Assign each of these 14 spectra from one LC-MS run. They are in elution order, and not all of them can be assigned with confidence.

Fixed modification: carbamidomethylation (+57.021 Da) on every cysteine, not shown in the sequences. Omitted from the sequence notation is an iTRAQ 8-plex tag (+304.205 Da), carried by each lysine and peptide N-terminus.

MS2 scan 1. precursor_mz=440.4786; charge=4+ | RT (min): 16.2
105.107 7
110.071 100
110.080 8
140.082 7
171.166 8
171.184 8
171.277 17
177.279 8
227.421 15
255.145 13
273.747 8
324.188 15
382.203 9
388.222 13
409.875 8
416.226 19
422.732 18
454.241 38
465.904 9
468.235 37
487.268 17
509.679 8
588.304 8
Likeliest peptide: RGEQCVHTASGPR [0.99]
Elemental formula: C64[13C]7H119N26[15N]O23S; Mass error: -2.6 ppm; Explained intensity: 56%
Assigned peaks:
110.07 Imm-H
255.15 y2-NH3
324.19 b3++
388.22 b4++
416.23 y4
468.24 b5++
487.27 y5
588.30 y6

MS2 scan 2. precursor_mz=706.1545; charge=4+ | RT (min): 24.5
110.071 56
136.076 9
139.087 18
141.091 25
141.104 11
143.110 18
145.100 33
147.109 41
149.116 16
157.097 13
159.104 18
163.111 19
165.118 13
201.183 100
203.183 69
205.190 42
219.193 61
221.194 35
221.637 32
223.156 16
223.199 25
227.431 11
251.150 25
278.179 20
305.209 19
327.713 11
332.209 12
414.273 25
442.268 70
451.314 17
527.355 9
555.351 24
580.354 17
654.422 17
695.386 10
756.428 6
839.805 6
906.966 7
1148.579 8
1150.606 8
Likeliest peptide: HLVYESDKNKDEK [0.99]
Elemental formula: C97[13C]28H205N31[15N]4O37; Mass error: -5.9 ppm; Explained intensity: 35%
Assigned peaks:
110.07 Imm-H
136.08 Imm-Y
221.64 b1++
278.18 b2++
305.21 intact tag
327.71 b3++
414.27 a1
442.27 b1
451.31 y1
527.36 a2
555.35 b2
580.35 y2
654.42 b3
695.39 y3
1148.58 b7

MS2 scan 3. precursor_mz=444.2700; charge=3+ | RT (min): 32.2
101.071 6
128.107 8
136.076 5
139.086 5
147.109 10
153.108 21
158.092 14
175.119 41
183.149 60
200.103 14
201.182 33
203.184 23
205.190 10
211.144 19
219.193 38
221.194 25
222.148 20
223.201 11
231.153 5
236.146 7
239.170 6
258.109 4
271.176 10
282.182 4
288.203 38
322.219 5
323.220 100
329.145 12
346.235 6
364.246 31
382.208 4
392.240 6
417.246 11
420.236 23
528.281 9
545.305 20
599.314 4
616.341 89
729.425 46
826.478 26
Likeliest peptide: LSPLAQELR [0.99]
Elemental formula: C52[13C]7H103N16[15N]O17; Mass error: -3.1 ppm; Explained intensity: 40%
Assigned peaks:
101.07 Imm-Q
158.09 y1-NH3
175.12 y1
271.18 y2-NH3
282.18 int(PLA)
288.20 y2
329.15 int(AQE)
417.25 y3
528.28 y4-NH3
545.31 y4
599.31 y5-NH3
616.34 y5
729.43 y6
826.48 y7

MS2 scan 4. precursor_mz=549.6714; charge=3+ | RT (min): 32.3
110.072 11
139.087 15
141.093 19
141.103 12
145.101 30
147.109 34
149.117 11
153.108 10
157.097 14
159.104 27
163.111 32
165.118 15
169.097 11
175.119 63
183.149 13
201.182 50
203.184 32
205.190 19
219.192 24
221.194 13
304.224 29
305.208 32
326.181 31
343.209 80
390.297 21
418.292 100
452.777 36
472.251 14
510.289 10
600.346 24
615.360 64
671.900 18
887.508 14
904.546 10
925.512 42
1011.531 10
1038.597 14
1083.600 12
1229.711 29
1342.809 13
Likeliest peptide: LPLDKEPAR [0.99]
Elemental formula: C60[13C]14H127N19[15N]2O20; Mass error: -3.2 ppm; Explained intensity: 47%
Assigned peaks:
141.10 int(PA-CO)
169.10 int(PA)
175.12 y1
326.18 y3-NH3
343.21 y3
390.30 a1
418.29 b1
452.78 y5++
472.25 y4
510.29 y6++
615.36 y8++
887.51 y5-NH3
904.55 y5
1229.71 y8

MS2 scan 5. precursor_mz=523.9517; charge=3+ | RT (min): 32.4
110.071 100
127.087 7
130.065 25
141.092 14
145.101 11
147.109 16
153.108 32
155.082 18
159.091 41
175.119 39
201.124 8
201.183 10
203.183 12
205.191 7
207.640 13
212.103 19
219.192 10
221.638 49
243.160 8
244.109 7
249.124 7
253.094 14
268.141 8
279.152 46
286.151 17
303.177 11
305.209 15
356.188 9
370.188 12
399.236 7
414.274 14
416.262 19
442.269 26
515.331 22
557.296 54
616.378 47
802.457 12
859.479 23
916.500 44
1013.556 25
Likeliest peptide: HDPGGWTVIQR [0.99]
Elemental formula: C63[13C]7H108N21[15N]O19; Mass error: -2.1 ppm; Explained intensity: 76%
Assigned peaks:
110.07 Imm-H
127.09 int(PG-CO)
155.08 int(PG)
159.09 Imm-W
175.12 y1
201.12 int(TV)
212.10 int(PGG)
221.64 b1++
244.11 int(GW)
279.15 b2++
286.15 y2-NH3
303.18 y2
356.19 b4++
399.24 y3-NH3
414.27 a1
416.26 y3
442.27 b1
515.33 y4
557.30 b2
616.38 y5
802.46 y6
859.48 y7
916.50 y8
1013.56 y9

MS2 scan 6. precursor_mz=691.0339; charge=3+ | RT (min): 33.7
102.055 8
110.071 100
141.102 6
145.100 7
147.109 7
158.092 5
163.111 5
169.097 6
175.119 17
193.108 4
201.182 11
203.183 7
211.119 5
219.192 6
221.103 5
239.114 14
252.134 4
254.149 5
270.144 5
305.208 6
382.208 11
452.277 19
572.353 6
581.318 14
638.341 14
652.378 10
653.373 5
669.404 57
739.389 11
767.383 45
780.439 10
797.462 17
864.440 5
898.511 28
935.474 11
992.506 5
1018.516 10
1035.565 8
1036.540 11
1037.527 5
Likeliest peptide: FEGEPATHTQPGVQLR [0.99]
Elemental formula: C84[13C]7H143N26[15N]O28; Mass error: -0.1 ppm; Explained intensity: 87%; From protein: Septin (SEPTIN6, A0A452DSA0)
Assigned peaks:
102.06 Imm-E
110.07 Imm-H
141.10 int(PA-CO)
158.09 y1-NH3
169.10 int(PA)
175.12 y1
211.12 int(TH-CO)
221.10 int(TH-H2O)
239.11 int(TH)
252.13 int(PAT-H2O)
254.15 int(PGV)
270.14 int(PAT)
382.21 int(QPGV)
452.28 b1
572.35 y5
581.32 b2
638.34 b3
652.38 y6-NH3
669.40 y6
739.39 a4
767.38 b4
780.44 y7-NH3
797.46 y7
864.44 b5
898.51 y8
935.47 b6
1018.52 b7-H2O
1035.57 y9
1036.54 b7

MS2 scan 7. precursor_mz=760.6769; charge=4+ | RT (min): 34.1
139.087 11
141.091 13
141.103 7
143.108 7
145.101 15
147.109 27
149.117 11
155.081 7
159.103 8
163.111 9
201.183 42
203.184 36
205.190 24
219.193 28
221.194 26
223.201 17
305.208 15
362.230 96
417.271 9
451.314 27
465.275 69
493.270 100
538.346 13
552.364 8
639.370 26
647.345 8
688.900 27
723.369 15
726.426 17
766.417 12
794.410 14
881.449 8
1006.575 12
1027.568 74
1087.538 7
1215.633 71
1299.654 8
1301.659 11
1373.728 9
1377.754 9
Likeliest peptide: EKPEANVPSTVSSVPGGSGVTK [0.60]
Assigned peaks:
305.21 intact tag
451.31 y1
552.36 y2
639.37 b6++
688.90 b7++
1006.58 y8

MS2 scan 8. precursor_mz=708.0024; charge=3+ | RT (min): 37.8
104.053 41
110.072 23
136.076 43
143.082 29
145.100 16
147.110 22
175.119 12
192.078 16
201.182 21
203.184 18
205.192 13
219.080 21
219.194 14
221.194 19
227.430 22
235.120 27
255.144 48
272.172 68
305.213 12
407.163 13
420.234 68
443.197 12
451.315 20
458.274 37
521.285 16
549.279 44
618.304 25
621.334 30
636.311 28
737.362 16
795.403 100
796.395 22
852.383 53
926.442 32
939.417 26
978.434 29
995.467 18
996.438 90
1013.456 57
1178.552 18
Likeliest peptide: DESTDSGLSMSSYSVPR [0.99]
Elemental formula: C80[13C]7H140N23[15N]O35S; Mass error: +0.7 ppm; Explained intensity: 75%
Assigned peaks:
104.05 Imm-M
136.08 Imm-Y
175.12 y1
219.08 int(SM)
255.14 y2-NH3
272.17 y2
305.21 intact tag
420.23 b1
458.27 y4
521.29 a2
549.28 b2
618.30 b3-H2O
621.33 y5
636.31 b3
737.36 b4
795.40 y7
852.38 b5
926.44 y8
939.42 b6
978.43 b7-H2O
995.47 y9-H2O
996.44 b7
1013.46 y9
1178.55 b9-H2O

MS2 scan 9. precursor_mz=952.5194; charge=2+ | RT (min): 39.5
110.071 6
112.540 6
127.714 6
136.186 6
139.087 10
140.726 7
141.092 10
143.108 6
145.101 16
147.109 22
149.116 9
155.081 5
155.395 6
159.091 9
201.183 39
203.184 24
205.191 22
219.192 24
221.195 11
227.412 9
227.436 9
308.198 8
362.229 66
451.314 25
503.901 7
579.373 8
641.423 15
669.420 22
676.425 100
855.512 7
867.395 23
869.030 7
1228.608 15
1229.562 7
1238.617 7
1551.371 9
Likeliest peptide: GPPLWEEDPGAK [0.99]
Elemental formula: C73[13C]14H134N20[15N]2O25; Mass error: -3.1 ppm; Explained intensity: 45%
Assigned peaks:
155.08 int(PG)
159.09 Imm-W
362.23 b1
451.31 y1
579.37 y3
641.42 a4
669.42 b4
676.43 y4
1228.61 b8

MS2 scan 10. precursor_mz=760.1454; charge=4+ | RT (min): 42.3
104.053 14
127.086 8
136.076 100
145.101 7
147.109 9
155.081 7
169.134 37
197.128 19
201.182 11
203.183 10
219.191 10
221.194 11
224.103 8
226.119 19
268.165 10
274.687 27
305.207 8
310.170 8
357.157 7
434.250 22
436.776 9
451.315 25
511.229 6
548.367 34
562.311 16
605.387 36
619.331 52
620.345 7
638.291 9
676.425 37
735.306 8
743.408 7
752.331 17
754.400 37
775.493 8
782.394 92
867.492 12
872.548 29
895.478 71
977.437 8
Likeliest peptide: EQGYIPSGPGNQNPAGMYPVAGPK [0.90]
Elemental formula: C121[13C]14H209N35[15N]2O40S; Mass error: -2.1 ppm; Explained intensity: 82%
Assigned peaks:
104.05 Imm-M
127.09 int(GP-CO)
136.08 Imm-Y
155.08 int(GP)
169.13 int(PV-CO)
197.13 int(PV)
226.12 int(PAG)
268.17 int(PVA)
274.69 y2++
357.16 int(PAGM)
434.25 b1
436.78 y6++
451.32 y1
548.37 y2
562.31 b2
605.39 y3
619.33 b3
676.43 y4
754.40 a4
775.49 y5
782.39 b4
872.55 y6
895.48 b5

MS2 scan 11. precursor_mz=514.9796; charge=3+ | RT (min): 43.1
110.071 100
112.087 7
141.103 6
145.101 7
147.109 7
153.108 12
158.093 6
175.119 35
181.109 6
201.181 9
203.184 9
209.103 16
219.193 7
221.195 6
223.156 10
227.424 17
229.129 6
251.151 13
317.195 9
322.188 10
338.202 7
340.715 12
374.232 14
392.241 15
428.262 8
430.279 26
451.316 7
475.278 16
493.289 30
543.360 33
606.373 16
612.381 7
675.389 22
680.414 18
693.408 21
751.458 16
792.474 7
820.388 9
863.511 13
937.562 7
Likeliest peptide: STISVAHLLAAR [0.99]
Elemental formula: C61[13C]7H119N20[15N]O19; Mass error: -1.7 ppm; Explained intensity: 78%
Assigned peaks:
110.07 Imm-H
112.09 Imm-R-NH3
158.09 y1-NH3
175.12 y1
181.11 int(AH-CO)
209.10 int(AH)
223.16 int(HL-CO)
229.13 y2-NH3
251.15 int(HL)
317.20 y3
322.19 int(AHL)
340.72 y6++
392.24 b1
430.28 y4
475.28 b2-H2O
493.29 b2
543.36 y5
606.37 b3
675.39 b4-H2O
680.41 y6
693.41 b4
751.46 y7
792.47 b5
863.51 b6
937.56 y9

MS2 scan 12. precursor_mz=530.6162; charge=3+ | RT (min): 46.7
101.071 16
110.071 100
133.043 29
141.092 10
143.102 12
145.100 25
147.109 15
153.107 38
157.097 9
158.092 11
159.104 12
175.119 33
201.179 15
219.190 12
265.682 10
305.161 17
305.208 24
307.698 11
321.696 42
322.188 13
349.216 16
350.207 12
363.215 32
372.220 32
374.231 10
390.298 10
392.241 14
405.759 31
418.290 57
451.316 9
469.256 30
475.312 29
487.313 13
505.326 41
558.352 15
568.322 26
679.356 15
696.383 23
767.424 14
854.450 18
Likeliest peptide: LGTCSAQVFFR [0.99]
Elemental formula: C64[13C]7H112N19[15N]O19S; Mass error: -4.4 ppm; Explained intensity: 40%
Assigned peaks:
101.07 Imm-Q
133.04 Imm-C(cam)
158.09 y1-NH3
175.12 y1
305.16 y2-NH3
322.19 y2
390.30 a1
418.29 b1
469.26 y3
475.31 b2
558.35 b3-H2O
568.32 y4
679.36 y5-NH3
696.38 y5
767.42 y6
854.45 y7

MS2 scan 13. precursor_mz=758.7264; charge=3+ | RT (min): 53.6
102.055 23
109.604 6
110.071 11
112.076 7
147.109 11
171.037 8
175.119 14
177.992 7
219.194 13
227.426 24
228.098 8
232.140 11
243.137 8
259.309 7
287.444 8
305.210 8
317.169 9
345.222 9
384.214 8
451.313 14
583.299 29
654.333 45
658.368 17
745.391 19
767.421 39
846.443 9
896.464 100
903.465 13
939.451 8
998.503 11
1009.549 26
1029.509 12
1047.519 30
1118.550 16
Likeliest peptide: YDALEIFAGSGTSGQQLGR [0.99]
Elemental formula: C92[13C]7H156N27[15N]O33; Mass error: -0.9 ppm; Explained intensity: 72%; From protein: Procollagen C-endopeptidase enhancer (PCOLCE, A0A8C2Y0C4)
Assigned peaks:
102.06 Imm-E
175.12 y1
232.14 y2
305.21 intact tag
345.22 y3
583.30 b2
654.33 b3
658.37 y6
745.39 y7
767.42 b4
846.44 y8
896.46 b5
903.47 y9
1009.55 b6
1029.51 y11-H2O
1047.52 y11
1118.55 y12

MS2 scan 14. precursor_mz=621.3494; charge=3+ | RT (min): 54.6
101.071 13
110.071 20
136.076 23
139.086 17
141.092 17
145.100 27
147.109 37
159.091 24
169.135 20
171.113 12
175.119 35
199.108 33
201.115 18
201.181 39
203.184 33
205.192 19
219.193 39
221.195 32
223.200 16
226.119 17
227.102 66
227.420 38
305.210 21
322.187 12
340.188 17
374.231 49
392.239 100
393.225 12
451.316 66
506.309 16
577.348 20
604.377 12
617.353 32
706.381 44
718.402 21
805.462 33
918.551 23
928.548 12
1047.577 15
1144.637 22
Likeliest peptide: SPQTPELVEALAFR [0.99]
Elemental formula: C77[13C]7H136N21[15N]O25; Mass error: +0.6 ppm; Explained intensity: 37%
Assigned peaks:
101.07 Imm-Q
175.12 y1
322.19 y2
340.19 int(PEL)
392.24 b1
393.23 y3
506.31 y4
577.35 y5
617.35 b3
706.38 y6
718.40 b4
805.46 y7
918.55 y8
1047.58 y9
1144.64 y10

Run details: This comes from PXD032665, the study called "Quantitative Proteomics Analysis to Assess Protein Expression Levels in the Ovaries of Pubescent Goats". Material from Capra hircus was analysed. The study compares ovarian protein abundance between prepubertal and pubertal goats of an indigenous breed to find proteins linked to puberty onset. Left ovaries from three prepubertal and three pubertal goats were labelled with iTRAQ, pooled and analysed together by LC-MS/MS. Digestion protease: trypsin. The instrument used was Q Exactive HF.